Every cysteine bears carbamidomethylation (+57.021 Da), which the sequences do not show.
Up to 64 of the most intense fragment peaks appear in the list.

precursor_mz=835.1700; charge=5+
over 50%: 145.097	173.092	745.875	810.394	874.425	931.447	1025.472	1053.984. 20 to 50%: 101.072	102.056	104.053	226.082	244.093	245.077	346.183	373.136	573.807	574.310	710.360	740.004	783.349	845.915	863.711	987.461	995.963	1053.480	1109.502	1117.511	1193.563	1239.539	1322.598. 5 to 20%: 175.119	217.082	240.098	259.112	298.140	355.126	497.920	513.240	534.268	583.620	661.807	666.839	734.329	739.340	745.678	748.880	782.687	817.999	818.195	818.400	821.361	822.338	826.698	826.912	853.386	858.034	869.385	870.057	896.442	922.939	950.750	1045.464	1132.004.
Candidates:
1. TAMSTPHVAEPAENEQDEQDENGAEASADLRADAMAKDR isolated at M+1 [85%]
Modified residues: none; Formula: C166H264N52O70S2; Bond coverage: 19 of 38; Protein match: Moesin (MSN, P26038); Organism: Homo sapiens; Neutral mass: 4170.814 Da (M+1 peak)
Interpreted peaks: {"101.072": "imm Q", "102.056": "imm E", "104.053": "imm M", "145.097": "a2", "173.092": "b2", "175.119": "y1", "217.082": "DE-CO internal", "226.082": "EN-H2O internal", "244.093": "EN internal", "245.077": "DE internal", "298.140": "AEP internal", "346.183": "y6++", "355.126": "ENE-H2O internal", "373.136": "ENE internal", "513.240": "b10++", "534.268": "PHVAE internal", "573.807": "y10++", "574.310": "y10++ isotope", "661.807": "b13++", "666.839": "y12++", "710.360": "y13++", "745.875": "y14++", "783.349": "b15++", "810.394": "y15++", "826.698": "y23+++", "845.915": "y16++", "869.385": "y24+++", "874.425": "y17++", "922.939": "y18-NH3++", "931.447": "y18++", "987.461": "y19-NH3++", "995.963": "y19++", "1025.472": "b10", "1053.480": "y20++", "1053.984": "y20++ isotope", "1117.511": "y21++", "1193.563": "b12", "1239.539": "y23++", "1322.598": "b13"}

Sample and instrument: Species: Homo sapiens. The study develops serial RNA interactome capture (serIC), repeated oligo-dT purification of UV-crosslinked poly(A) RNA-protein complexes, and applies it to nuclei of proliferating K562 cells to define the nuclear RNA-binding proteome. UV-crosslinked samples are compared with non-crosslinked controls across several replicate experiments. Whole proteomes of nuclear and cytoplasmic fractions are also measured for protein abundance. Sample conditions: strain: K562; material: cytoplasmic fraction; extract: total protein; method: nanoLC-MS/MS Q Exactive Plus, data-dependent. Protease: trypsin. The spectra were recorded with HCD fragmentation.